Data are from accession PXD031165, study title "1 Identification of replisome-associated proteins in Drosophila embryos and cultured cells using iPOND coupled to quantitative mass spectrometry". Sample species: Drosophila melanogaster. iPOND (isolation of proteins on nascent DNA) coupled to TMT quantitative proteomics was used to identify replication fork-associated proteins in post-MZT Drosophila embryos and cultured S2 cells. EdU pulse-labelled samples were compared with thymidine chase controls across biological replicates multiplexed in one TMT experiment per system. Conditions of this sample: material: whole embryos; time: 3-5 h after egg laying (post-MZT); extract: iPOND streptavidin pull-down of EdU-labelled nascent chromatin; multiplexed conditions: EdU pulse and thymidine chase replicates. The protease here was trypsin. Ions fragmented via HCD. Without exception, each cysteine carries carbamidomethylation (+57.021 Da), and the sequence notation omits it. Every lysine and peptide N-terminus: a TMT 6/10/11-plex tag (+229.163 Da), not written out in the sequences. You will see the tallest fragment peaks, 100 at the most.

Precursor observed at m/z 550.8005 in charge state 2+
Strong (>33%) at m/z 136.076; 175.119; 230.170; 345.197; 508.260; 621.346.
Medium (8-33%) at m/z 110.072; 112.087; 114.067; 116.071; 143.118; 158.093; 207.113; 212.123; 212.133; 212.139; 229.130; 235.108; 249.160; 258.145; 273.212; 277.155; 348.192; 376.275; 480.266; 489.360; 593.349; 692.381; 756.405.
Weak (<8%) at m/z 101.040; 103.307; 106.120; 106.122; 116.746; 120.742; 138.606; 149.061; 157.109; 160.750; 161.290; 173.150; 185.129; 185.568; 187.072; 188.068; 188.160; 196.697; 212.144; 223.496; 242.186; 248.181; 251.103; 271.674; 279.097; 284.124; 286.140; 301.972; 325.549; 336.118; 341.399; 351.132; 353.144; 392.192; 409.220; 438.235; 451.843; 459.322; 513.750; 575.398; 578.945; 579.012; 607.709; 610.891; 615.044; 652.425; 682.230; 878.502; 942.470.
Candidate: DYIAYAR
Confidence: 0.98
Molecular formula: C48[13C]4H78N11[15N]O14 | Error: -0.0 ppm | Backbone bonds with an ion: 5 of 6 | Species: Drosophila melanogaster | Measured neutral mass: 1099.586 Da
Ions assigned: Imm-R-NH3 112.09, Imm-Y 136.08, y1-H2O 157.11, y1-NH3 158.09, y1 175.12, internal-IA 185.13, internal-AY-CO 207.11, y2-NH3 229.13, whole tag 230.17, internal-AY 235.11, internal-YI-CO 249.16, internal-YI 277.16, b1 345.20, internal-YIA 348.19, y3-NH3 392.19, y3 409.22, a2 480.27, b2 508.26, b3 621.35, b4 692.38, y6 756.41